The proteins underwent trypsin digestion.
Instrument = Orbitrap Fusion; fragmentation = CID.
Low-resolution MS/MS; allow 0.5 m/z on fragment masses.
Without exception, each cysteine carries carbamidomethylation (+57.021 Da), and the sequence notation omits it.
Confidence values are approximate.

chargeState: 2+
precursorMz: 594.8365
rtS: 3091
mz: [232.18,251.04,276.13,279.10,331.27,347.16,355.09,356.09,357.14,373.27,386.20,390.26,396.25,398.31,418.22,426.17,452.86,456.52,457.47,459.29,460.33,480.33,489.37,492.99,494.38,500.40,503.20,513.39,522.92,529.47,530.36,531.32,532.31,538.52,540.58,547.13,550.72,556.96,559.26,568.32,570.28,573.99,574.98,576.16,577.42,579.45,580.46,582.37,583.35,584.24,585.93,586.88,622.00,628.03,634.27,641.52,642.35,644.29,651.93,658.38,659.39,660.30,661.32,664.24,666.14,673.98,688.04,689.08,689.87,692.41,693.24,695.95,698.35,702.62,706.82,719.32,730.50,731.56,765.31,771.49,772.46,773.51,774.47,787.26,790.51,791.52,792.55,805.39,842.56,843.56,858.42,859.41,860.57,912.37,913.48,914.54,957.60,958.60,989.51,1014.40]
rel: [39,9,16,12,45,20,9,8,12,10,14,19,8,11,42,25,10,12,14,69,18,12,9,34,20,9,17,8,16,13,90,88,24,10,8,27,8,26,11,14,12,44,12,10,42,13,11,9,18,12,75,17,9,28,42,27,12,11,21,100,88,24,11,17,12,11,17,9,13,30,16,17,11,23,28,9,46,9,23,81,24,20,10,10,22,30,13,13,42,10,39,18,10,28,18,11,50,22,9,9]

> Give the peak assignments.
232.18 [y2+ +GR] | 331.27 [y3+ +V] | 459.29 [y4+ +Q] | 530.36 [y5+ +A] | 658.38 [y6+ +Q] | 771.49 [y7+ +L] | 842.56 [y8+ +A] | 457.47 [y9++ +A] | 492.99 [y10++ +A] | 276.13 [b3+ +GFA] | 347.16 [b4+ +A] | 418.22 [b5+ +A] | 730.50 [b8+ +LQA] | 858.42 [b9+ +Q] | 957.60 [b10+ +V] | 390.26 [a5+] | 585.93 [precursor-H2O++] | 460.33 [y4+ 13C] | 731.56 [b8+ 13C] | 772.46 [y7+ 13C] | 843.56 [y8+ 13C] | 859.41 [b9+ 13C] | 958.60 [b10+ 13C]

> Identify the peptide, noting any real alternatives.
GFAAALQAQVGR [0.99]

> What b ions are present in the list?
b3, b4, b5, b8, b9 and b10.

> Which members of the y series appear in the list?
y2, y3, y4, y5, y6, y7, y8, y9 and y10.